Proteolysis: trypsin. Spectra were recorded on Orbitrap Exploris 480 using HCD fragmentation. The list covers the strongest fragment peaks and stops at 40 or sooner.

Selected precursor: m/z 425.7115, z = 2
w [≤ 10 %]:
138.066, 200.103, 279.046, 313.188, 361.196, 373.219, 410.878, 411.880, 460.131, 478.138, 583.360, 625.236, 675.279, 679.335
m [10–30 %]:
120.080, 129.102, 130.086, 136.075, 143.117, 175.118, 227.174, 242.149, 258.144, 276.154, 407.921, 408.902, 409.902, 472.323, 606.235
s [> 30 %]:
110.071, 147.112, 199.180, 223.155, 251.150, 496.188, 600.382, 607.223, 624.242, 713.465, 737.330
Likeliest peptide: ILQAC[+45.9877]EK (prob. 0.98)
Modifications: methylthio (MMTS) blocking on C5
Molecular formula: C35H63N9O11S2
Backbone bonds with an ion: 5 of 6
Precursor neutral mass: 849.408 Da
Residues whose order the peaks leave open: A4-C5
Interpreted peaks: 129.102 y1-18 | 130.086 y1-17 | 147.112 y1 | 199.180 a2 | 227.174 b2 | 258.144 y2-18 | 276.154 y2 | 313.188 LQA internal | 478.138 QAC[+45.9877]E internal | 496.188 y4 | 606.235 y5-18 | 607.223 y5-17 | 624.242 y5 | 737.330 y6